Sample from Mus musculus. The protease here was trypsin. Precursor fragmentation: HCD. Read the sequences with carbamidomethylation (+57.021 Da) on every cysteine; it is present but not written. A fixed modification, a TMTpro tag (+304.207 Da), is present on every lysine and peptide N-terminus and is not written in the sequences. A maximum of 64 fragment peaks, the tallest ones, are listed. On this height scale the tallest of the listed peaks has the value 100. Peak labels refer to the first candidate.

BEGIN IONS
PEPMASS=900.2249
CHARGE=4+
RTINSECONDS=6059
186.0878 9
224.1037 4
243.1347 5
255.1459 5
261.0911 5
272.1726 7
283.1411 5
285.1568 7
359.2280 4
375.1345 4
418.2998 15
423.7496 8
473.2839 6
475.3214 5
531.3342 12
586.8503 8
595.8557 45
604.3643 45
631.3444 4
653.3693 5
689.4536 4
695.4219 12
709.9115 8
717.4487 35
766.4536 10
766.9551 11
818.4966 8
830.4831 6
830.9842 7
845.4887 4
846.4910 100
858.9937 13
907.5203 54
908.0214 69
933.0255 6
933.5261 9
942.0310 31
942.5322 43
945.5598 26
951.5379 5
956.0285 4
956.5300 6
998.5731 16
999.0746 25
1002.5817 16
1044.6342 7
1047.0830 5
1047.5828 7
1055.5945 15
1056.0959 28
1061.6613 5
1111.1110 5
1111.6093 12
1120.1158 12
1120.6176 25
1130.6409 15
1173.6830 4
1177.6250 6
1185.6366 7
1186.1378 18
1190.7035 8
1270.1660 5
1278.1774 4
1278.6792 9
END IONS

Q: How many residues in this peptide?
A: It contains 29 residues.

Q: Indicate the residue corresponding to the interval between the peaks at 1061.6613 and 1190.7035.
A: The interval measures 129.0422 and matches glutamate (E), residue mass 129.0426.

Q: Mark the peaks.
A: 272.17 is y2; 695.42 is y6; 1061.66 is y9; 531.33 is y9++; 1190.70 is y10; 595.86 is y10++; 653.37 is y11++; 709.91 is y12++; 766.45 is y13++; 830.48 is y14++; 858.99 is y15++; 907.52 is y16++; 418.30 is b1; 475.32 is b2; 604.36 is b3; 717.45 is b4; 846.49 is b5; 945.56 is b6; 1002.58 is b7; 1130.64 is b8; 255.15 is y2-NH3; 1044.63 is y9-NH3; 1173.68 is y10-NH3; 586.85 is y10-H2O++; 942.03 is y17-H3PO4++; 998.57 is y18-H3PO4++; 1055.59 is y19-H3PO4++; 1120.12 is y20-H3PO4++; 1185.64 is y21-H3PO4++; 1278.18 is y23-H3PO4++; 689.45 is a4; 818.50 is a5; 186.09 is GQ internal; 243.13 is EL internal; 261.09 is ME internal; 283.14 is PGQ internal; 285.16 is VGQ internal; 375.13 is MEN internal; 766.96 is y13++ M+1; 830.98 is y14++ M+1; 908.02 is y16++ M+1; 942.53 is y17-H3PO4++ M+1; 999.07 is y18-H3PO4++ M+1; 1056.10 is y19-H3PO4++ M+1; 1120.62 is y20-H3PO4++ M+1; 1186.14 is y21-H3PO4++ M+1; 1278.68 is y23-H3PO4++ M+1

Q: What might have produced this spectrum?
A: IGELEVGQMENIS(ph)PGQIIDEPIRPVNIPR (very high)

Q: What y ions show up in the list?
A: y2, y6, y9, y10, y11, y12, y13, y14, y15 and y16.